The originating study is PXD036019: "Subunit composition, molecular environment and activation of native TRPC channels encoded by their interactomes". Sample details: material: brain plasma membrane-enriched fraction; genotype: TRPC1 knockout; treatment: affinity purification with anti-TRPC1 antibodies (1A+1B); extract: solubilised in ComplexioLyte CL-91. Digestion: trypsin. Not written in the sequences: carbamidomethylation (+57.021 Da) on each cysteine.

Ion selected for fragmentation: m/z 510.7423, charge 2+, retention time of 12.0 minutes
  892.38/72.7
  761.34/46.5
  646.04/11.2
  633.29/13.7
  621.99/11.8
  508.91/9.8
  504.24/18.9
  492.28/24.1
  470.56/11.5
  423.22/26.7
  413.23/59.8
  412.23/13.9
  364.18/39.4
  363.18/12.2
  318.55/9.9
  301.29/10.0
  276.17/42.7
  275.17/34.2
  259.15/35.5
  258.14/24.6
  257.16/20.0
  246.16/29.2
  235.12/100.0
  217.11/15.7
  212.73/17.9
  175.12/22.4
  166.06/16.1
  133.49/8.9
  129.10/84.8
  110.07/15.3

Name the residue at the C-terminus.
R, arginine.

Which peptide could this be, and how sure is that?
KMQEEEAR
P(correct): 99%

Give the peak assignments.
* 175.12 = y1
* 246.16 = y2
* 504.24 = y4
* 633.29 = y5
* 761.34 = y6
* 892.38 = y7

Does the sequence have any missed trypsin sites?
1 left uncut: after K1.

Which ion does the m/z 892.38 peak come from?
The signal at m/z 892.38 corresponds to y7, namely the last 7 residues (MQEEEAR), charge 1+.

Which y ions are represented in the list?
y1, y2, y4, y5, y6 and y7.

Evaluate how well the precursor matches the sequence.
-0.5 ppm, based on a calculated m/z of 510.7426.